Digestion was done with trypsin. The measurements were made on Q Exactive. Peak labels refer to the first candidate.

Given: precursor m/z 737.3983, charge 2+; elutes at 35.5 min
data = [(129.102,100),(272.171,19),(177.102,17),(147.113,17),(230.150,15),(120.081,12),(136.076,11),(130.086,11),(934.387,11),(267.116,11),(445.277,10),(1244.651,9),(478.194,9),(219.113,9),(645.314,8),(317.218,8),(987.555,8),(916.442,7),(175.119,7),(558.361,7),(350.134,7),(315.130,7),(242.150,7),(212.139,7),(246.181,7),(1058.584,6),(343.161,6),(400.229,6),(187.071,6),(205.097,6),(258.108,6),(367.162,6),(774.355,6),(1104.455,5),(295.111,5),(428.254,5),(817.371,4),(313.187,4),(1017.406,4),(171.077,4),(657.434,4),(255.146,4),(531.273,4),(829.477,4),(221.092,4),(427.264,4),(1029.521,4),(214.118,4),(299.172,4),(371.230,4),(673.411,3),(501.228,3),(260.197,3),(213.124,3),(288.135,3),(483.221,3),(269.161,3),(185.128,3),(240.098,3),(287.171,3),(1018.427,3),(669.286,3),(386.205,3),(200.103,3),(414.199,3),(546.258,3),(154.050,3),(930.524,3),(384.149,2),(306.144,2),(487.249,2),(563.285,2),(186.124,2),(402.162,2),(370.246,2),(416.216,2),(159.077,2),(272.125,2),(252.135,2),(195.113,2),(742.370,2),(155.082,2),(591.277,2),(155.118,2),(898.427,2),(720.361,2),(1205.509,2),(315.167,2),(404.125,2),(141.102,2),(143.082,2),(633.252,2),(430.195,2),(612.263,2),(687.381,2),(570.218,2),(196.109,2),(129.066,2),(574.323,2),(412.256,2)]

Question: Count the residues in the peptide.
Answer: Peptide length = 15 residues.

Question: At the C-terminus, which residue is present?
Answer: Lysine (K)

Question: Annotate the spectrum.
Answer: 147.113 (y1 +K); 246.181 (y2 +V); 317.218 (y3 +A); 445.277 (y4 +Q); 558.361 (y5 +I); 657.434 (y6 +V); 829.477 (y8 +GD); 930.524 (y9 +T); 987.555 (y10 +G); 1058.584 (y11 +A); 1244.651 (y13 +GE); 230.150 (b2 +TK); 287.171 (b3 +G); 416.216 (b4 +E); 487.249 (b5 +A); 645.314 (b7 +GT); 817.371 (b9 +GD); 916.442 (b10 +V); 1029.521 (b11 +I); 129.102 (y1-H2O); 130.086 (y1-NH3); 427.264 (y4-H2O); 428.254 (y4-NH3); 212.139 (b2-H2O); 213.124 (b2-NH3); 269.161 (b3-H2O); 343.161 (b8-NH3++); 898.427 (b10-H2O); 240.098 (internal GEA-H2O); 258.108 (internal GEA); 272.125 (internal GDV); 299.172 (internal QAV); 313.187 (internal IQA); 315.130 (internal GEAG); 315.167 (internal KGE); 386.205 (internal KGEA); 412.256 (internal VIQA)

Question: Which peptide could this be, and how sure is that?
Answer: TKGEAGTGDVIQAVK
Probability correct: 99%
Probable co-eluting peptide: GFTSM[Oxidation]C[Carbamidomethyl]ENMQPR (2+, m/z 737.30): 175.119 (y1); 205.097 (b2); 272.171 (y2); 306.144 (b3); 400.229 (y3); 531.273 (y4); 774.355 (y6); 934.387 (y7)